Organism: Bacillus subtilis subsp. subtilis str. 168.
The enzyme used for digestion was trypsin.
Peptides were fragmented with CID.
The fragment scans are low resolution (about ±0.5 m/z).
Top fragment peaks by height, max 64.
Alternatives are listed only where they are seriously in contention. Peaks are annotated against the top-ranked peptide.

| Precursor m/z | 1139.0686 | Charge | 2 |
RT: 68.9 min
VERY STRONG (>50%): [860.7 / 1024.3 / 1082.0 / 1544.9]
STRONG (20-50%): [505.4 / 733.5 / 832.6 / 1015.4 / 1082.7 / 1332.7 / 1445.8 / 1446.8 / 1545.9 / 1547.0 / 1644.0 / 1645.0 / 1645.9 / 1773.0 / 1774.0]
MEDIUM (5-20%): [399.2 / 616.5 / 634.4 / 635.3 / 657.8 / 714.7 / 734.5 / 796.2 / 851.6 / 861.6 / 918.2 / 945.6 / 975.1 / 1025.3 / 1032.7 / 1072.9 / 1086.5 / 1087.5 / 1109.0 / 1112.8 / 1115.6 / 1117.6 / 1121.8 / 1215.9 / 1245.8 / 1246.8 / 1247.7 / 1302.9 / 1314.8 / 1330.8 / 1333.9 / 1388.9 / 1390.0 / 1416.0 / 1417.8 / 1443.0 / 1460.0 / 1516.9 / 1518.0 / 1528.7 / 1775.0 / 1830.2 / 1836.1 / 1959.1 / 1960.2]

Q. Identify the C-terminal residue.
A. The residue is lysine (K).

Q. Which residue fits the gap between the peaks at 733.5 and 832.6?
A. The gap comes to 99.1. The residue that fits is valine (V), residue mass 99.1.

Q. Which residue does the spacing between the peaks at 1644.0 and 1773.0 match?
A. Observed 129.0, residue mass 129.0, matched to glutamate (E).

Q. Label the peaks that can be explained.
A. y5 = 505.4, y6 +E = 634.4, y7 +V = 733.5, y8 +V = 832.6, y9 +L = 945.6, y10 +S = 1032.7, y13 +SRL = 1388.9, y14 +A = 1460.0, y15^2+ +M = 796.2, y16^2+ +E = 860.7, y17^2+ +D = 918.2, y19^2+ +VI = 1024.3, y20^2+ +D = 1082.0, b11 = 1245.8, b12 +S = 1332.7, b13 +L = 1445.8, b14 +V = 1544.9, b15 +V = 1644.0, b16 +E = 1773.0, b18 +GE = 1959.1, y6-H2O = 616.5, y14-NH3 = 1443.0, y16-H2O^2+ = 851.6, b10-NH3 = 1115.6, b13-H2O^2+ = 714.7, a14 = 1516.9, y6 isotope = 635.3, y7 isotope = 734.5, y13 isotope = 1390.0, b13 isotope = 1446.8, b14 isotope = 1545.9, b15 isotope = 1645.0, b16 isotope = 1774.0, b18 isotope = 1960.2

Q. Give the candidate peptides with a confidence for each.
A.
1. DDVIDEMASRLSLVVEGETAK, probability 0.99